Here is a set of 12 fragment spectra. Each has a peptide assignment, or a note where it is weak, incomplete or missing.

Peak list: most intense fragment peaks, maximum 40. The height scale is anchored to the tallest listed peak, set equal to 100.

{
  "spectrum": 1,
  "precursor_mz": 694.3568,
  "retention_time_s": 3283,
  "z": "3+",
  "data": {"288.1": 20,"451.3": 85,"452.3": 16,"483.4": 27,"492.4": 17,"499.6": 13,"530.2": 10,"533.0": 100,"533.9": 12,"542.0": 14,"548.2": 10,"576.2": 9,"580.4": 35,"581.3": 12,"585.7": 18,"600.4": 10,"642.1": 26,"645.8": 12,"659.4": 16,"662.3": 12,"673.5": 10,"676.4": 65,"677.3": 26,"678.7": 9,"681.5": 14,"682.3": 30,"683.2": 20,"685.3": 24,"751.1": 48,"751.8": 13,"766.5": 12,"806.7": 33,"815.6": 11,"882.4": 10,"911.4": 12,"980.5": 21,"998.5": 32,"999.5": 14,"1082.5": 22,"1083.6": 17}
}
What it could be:
1. (+304.21)-GTSSSSATVSDDTEK(+304.21) with an M+1 precursor (very high)
Formula: C72[13C]14H144N18[15N]4O36
Calculated mass: 2079.0465 Da
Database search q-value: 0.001
Source protein: Zinc finger homeobox protein 4 (ZFHX4, Q86UP3)
Peak assignments: b9-H2O 2+ at 533.0, y1 at 451.3, b13 2+ at 751.1, y2 at 580.4, b14-H2O 2+ at 806.7, y6 at 998.5, b8-H2O 2+ at 483.4, b9 at 1082.5, y6-H2O at 980.5, b8 2+ at 492.4, b9 M+1 at 1083.6, y1 M+1 at 452.3, y3 at 681.5, b9 2+ at 542.0, y6 M+1 at 999.5, y5 at 911.4, y2 M+1 at 581.3, b14 2+ at 815.6, b7 at 882.4, y10 2+ at 678.7

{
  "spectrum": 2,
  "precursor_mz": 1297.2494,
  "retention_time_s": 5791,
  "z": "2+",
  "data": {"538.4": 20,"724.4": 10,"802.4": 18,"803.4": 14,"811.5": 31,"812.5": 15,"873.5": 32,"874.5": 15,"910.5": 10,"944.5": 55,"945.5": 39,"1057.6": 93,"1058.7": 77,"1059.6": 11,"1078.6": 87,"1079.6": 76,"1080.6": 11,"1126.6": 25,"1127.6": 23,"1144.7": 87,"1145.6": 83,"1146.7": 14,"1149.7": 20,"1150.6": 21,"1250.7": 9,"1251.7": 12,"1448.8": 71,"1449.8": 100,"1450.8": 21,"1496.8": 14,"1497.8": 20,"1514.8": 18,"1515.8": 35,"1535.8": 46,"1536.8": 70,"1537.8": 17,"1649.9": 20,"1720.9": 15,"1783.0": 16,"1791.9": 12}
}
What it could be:
1. (+304.21)-LQQQAALSPTTAPAVSSVSK(+304.21) with an M+1 precursor (very high)
Formula: C101[13C]14H196N26[15N]4O36
Calculated mass: 2591.4780 Da
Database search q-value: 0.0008
Source protein: Transcriptional repressor p66-beta (GATAD2B, Q8WXI9)
Peak assignments: b7 at 1057.6, b8 at 1144.7, y8 at 1078.6, b7 M+1 at 1058.7, y12 at 1448.8, b6 at 944.5, y13 at 1535.8, b6 M+1 at 945.5, b5 at 873.5, y5 at 811.5, b8-H2O at 1126.6, y9 at 1149.7, b12-NH3 at 1497.8, y2 at 538.4, b12 at 1514.8, b4 at 802.4, b5 M+1 at 874.5, y5 M+1 at 812.5, b12-H2O at 1496.8, y4 at 724.4, y6 at 910.5, y10 at 1250.7

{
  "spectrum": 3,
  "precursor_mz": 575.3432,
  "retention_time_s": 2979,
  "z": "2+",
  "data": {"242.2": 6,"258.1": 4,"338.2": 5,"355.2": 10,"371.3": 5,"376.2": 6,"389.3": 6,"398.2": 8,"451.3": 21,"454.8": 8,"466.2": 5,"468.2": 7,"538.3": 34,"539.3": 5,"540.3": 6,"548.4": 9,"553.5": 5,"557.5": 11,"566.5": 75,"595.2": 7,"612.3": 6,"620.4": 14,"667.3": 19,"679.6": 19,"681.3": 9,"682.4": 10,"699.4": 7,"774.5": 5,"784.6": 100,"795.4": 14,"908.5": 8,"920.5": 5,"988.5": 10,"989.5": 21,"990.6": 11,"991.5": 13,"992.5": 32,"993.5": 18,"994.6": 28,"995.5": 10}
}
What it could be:
1. QLIQESK(+304.21) (very high)
Formula: C44[13C]7H89N11[15N]2O16
Calculated mass: 1148.6726 Da
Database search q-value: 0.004
Source protein: Protein Red (IK, Q13123)
Peak assignments: p-H2O 2+ at 566.5, y2 at 538.3, y1 at 451.3, y3 at 667.3, y4 at 795.4, b3 at 355.2, b6-NH3 at 682.4, b6-H2O at 681.3, y5 2+ at 454.8, y5 at 908.5, y4 2+ at 398.2, b6 at 699.4, b5-NH3 at 595.2, b5 at 612.3, b2 at 242.2, y4-H2O 2+ at 389.3, y2 M+1 at 539.3, b4-NH3 at 466.2, b3-NH3 at 338.2

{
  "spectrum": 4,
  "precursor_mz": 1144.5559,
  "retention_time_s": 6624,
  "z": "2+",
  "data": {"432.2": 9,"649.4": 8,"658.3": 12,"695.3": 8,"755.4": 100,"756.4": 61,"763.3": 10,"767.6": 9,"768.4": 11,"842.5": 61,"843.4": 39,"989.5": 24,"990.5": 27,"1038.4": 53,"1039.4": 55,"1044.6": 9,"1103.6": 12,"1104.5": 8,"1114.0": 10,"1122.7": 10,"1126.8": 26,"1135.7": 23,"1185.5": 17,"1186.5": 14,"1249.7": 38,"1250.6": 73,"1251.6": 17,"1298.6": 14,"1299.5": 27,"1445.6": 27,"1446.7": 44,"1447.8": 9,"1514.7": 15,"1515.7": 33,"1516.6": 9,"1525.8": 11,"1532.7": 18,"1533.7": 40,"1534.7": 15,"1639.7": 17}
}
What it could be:
1. (+304.21)-NTENC(+57.02)DFLFSPPEVTGR with an M+1 precursor (very high)
Formula: C93[13C]7H152N24[15N]2O33S
Calculated mass: 2286.0911 Da
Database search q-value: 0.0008
Source protein: Transforming acidic coiled-coil-containing protein 3 (TACC3, Q9Y6A5)
Peak assignments: y7 at 755.4, y8 at 842.5, y7 M+1 at 756.4, b6 at 1038.4, y8 M+1 at 843.4, y11 at 1249.7, b10-NH3 at 1515.7, b9 at 1445.6, y9 at 989.5, b10 at 1532.7, b7 at 1185.5, b10-H2O at 1514.7, b7 M+1 at 1186.5, b8 at 1298.6, y6 at 658.3, b4 at 763.3, y4 at 432.2, b10-NH3 M+1 at 1516.6, b3 at 649.4

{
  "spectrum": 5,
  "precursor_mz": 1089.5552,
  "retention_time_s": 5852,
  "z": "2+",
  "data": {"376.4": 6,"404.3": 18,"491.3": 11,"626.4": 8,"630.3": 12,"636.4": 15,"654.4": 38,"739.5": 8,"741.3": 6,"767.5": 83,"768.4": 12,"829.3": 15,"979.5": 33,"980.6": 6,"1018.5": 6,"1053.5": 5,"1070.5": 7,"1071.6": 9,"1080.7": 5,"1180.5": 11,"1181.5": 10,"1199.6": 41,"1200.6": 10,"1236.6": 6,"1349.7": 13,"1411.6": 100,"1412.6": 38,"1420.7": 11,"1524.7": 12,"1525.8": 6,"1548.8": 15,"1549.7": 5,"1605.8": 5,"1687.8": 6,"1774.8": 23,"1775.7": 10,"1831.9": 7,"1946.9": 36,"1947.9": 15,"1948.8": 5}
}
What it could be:
1. (+304.21)-VSYIPDEQIAQGPEN(+0.98)GR (very high)
Formula: C88[13C]7H149N23[15N]2O33
Calculated mass: 2177.0925 Da
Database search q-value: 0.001
Source protein: Insulin-like growth factor 2 mRNA-binding protein 1 (IGF2BP1, Q9NZI8)
Peak assignments: y13 at 1411.6, b4 at 767.5, y11 at 1199.6, y13 M+1 at 1412.6, b3 at 654.4, b15 at 1946.9, b6 at 979.5, y16 at 1774.8, b1 at 404.3, b3-H2O at 636.4, b11 at 1548.8, y8 at 829.3, b15 M+1 at 1947.9, b9 at 1349.7, y14 at 1524.7, b4 M+1 at 768.4, y6 at 630.3, b2 at 491.3, b10 at 1420.7, y11 M+1 at 1200.6, y16 M+1 at 1775.7, a4 at 739.5, a3 at 626.4, b14 at 1831.9, y10 at 1070.5, y14 M+1 at 1525.8, b8 at 1236.6, a1 at 376.4, b6 M+1 at 980.6, y7-NH3 at 741.3, y15 at 1687.8, b11 M+1 at 1549.7, b12 at 1605.8, y10-NH3 at 1053.5

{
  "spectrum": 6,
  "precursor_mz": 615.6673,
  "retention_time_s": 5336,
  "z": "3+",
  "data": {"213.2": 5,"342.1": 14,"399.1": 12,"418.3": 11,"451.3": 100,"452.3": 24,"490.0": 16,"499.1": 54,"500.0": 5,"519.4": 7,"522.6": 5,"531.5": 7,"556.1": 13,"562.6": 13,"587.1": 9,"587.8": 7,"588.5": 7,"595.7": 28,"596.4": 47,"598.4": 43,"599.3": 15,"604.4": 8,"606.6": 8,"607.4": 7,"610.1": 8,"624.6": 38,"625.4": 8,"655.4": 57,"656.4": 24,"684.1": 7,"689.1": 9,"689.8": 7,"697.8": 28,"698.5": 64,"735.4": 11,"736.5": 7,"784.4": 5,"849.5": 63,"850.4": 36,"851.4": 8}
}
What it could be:
1. (+304.21)-ITSENPDEGFK(+304.21) (very high)
Formula: C69[13C]14H131N15[15N]4O27
Calculated mass: 1843.9813 Da
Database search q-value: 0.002
Peak assignments: y1 at 451.3, b5 at 849.5, y3 at 655.4, y6 2+ at 499.1, y2 at 598.4, b9 2+ at 624.6, b5 M+1 at 850.4, b8 2+ at 595.7, b10 2+ at 697.8, y1 M+1 at 452.3, y3 M+1 at 656.4, y6-H2O 2+ at 490.0, y2 M+1 at 599.3, y7 2+ at 556.1, b1 at 418.3, b4 at 735.4, b10-H2O 2+ at 689.1, b3-H2O at 588.5, b7 2+ at 531.5, b2 at 519.4, y4 at 784.4

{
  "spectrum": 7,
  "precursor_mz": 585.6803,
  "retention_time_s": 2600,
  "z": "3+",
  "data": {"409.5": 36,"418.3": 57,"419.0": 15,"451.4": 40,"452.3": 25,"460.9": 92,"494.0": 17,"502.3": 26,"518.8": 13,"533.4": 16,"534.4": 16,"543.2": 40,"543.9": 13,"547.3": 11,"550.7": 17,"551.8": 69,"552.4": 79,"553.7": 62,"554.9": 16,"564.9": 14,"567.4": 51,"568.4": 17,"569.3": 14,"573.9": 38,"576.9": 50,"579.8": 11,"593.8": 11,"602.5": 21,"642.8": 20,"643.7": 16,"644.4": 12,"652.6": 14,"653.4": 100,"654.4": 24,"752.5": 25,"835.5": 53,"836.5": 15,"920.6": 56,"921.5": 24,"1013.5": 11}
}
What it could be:
1. NSSNK(+304.21)PAVTTK(+304.21) (very high)
Formula: C63[13C]14H133N17[15N]4O24
Calculated mass: 1754.0183 Da
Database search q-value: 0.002
Source protein: Nucleolar and coiled-body phosphoprotein 1 (NOLC1, Q14978)
Peak assignments: y3 at 653.4, y6 2+ at 460.9, y2 at 552.4, b8 2+ at 551.8, b5 2+ at 418.3, y6 at 920.6, b5 at 835.5, y1 at 451.4, b7 2+ at 502.3, y4 at 752.5, y3 M+1 at 654.4, y6 M+1 at 921.5, b9 2+ at 602.5, b5 M+1 at 836.5, y9 3+ at 518.8, p-H2O 3+ at 579.8

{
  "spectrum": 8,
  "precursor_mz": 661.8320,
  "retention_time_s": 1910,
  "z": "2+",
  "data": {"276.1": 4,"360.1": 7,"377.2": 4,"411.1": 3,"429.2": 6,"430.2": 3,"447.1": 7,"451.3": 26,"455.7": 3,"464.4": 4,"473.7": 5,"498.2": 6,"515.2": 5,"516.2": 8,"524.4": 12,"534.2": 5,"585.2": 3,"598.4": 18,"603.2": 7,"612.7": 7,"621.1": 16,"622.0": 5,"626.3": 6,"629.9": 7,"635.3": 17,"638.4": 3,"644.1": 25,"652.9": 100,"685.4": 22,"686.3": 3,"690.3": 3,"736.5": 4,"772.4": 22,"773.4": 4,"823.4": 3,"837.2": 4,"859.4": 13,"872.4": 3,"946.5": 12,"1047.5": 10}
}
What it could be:
1. QFTSSSSM(+15.99)K(+304.21) (very high)
Formula: C49[13C]7H92N12[15N]2O20S
Calculated mass: 1321.6509 Da
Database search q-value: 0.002
Peak assignments: p-H2O 2+ at 652.9, y1 at 451.3, y4 at 772.4, y3 at 685.4, y2 at 598.4, y5 at 859.4, y6 at 946.5, y7 2+ at 524.4, y7 at 1047.5, b3-NH3 at 360.1, b4-NH3 at 447.1, y6 2+ at 473.7, b5-NH3 at 534.2, y4 M+1 at 773.4, b2 at 276.1, b3 at 377.2, y3 M+1 at 686.3, b6 at 638.4, b8 at 872.4

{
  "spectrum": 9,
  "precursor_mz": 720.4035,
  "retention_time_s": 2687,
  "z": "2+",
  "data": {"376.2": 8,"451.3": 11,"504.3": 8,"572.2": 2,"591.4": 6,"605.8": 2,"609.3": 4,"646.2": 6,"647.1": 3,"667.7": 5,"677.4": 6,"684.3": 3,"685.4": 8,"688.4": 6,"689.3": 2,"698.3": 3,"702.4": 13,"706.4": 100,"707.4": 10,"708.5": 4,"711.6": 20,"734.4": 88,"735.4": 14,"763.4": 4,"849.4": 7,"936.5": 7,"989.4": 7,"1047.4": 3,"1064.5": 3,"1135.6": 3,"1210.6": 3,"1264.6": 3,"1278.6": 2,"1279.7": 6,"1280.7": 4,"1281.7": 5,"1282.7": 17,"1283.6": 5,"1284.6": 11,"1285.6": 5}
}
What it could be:
1. (+304.21)-AQSN(+0.98)GPEK(+304.21) (very high)
Formula: C49[13C]14H104N12[15N]4O21
Calculated mass: 1438.7913 Da
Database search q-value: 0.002
Source protein: Afadin (AFDN, P55196)
Peak assignments: b4 at 706.4, y4 at 734.4, p-H2O 2+ at 711.6, y4 M+1 at 735.4, y1 at 451.3, b4 M+1 at 707.4, b1 at 376.2, b2 at 504.3, y5 at 849.4, y6 at 936.5, b7 at 989.4, b3 at 591.4, y3 at 677.4, b4-H2O at 688.4, b5 at 763.4, y7 at 1064.5, y7-NH3 at 1047.4

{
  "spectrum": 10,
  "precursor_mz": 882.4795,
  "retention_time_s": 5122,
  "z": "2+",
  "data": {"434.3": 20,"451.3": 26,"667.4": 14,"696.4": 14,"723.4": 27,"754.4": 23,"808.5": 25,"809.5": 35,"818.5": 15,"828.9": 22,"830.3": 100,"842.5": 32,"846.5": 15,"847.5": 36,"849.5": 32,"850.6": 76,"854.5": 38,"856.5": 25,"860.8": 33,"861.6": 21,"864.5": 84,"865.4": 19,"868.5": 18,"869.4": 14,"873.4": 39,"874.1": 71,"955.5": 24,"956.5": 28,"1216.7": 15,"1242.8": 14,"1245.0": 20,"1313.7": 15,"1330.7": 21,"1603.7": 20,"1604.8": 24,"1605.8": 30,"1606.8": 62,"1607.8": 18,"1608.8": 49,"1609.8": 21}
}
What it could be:
1. (+304.21)-ENFLSNSESK(+304.21) with an M+1 precursor (low)
2. (+304.21)-EN(+0.98)FLSNSESK(+304.21) (low)
Either deamidation, or the instrument picked a heavier isotope.
Source protein: Homeobox protein SIX4 (SIX4, Q9UIU6)
Peak assignments, taking the likeliest candidate: p-H2O 2+ at 873.4, y1 at 451.3, b4 at 808.5, y6 at 955.5, y4 at 754.4, b1 at 434.3, y5 at 868.5, y3 or a3 at 667.4

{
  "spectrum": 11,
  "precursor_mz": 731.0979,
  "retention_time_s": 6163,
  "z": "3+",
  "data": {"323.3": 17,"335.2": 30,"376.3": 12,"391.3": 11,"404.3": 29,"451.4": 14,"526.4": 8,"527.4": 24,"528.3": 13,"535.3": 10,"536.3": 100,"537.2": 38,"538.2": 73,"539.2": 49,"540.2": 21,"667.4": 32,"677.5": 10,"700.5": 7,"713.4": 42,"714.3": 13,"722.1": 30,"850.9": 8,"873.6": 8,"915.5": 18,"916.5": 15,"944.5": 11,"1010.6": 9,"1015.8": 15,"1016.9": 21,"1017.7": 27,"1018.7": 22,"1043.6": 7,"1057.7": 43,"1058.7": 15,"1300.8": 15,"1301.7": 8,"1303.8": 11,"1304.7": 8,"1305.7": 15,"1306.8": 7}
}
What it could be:
1. (+304.21)-ADLESLLQTPGGK(+304.21)PR with an M+1 precursor (low)
Peak assignments: y7 at 1016.9, y6 at 915.5, b1 at 376.3, y13 2+ at 850.9

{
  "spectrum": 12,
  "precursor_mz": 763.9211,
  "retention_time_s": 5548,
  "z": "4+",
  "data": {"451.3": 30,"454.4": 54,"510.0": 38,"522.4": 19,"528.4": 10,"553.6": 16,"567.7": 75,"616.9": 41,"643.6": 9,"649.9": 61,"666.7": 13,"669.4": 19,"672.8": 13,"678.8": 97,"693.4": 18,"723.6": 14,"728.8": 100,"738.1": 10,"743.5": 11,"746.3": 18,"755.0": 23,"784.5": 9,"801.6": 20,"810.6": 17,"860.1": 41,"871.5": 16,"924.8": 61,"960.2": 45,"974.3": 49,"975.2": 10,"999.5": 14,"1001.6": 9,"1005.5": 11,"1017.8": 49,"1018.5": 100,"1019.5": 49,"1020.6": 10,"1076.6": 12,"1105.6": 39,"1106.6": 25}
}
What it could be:
1. (+304.21)-AVK(+304.21)PEPTNSSVEVSPDIYQQVR with an M+1 precursor (high)
Formula: C122[13C]14H221N31[15N]4O43
Calculated mass: 3050.6534 Da
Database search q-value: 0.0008
Source protein: DNA-binding protein SATB2 (SATB2, Q9UPW6)
Peak assignments: y8 at 1018.5, b5 2+ at 567.7, b12 2+ at 924.8, b3 2+ at 454.4, y8 M+1 at 1019.5, b14 2+ at 1017.8, b13 2+ at 974.3, y17 2+ at 960.2, b11 2+ or y20 3+ at 860.1, y9 at 1105.6, y8 2+ at 510.0, y9 M+1 at 1106.6, y5 at 693.4, b10 2+ at 810.6, y9 2+ at 553.6, b8 2+ at 723.6, b7 2+ at 666.7, y8-NH3 at 1001.6

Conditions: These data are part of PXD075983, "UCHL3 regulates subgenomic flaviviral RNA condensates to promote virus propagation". The origin of the sample is Homo sapiens. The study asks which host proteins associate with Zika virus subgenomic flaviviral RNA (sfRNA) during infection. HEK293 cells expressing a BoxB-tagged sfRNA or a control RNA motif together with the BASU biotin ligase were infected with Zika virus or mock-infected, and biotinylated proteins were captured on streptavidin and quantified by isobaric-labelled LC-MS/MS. Biotin-labelled proteins captured on streptavidin magnetic beads, eluted by boiling, digested, TMT labelled, peptides fractionated; LC-MS/MS on Q Exactive Orbitrap. Protease: trypsin. MS/MS on Q Exactive HF, fragmentation by CID. Fragment tolerance: 0.5 m/z.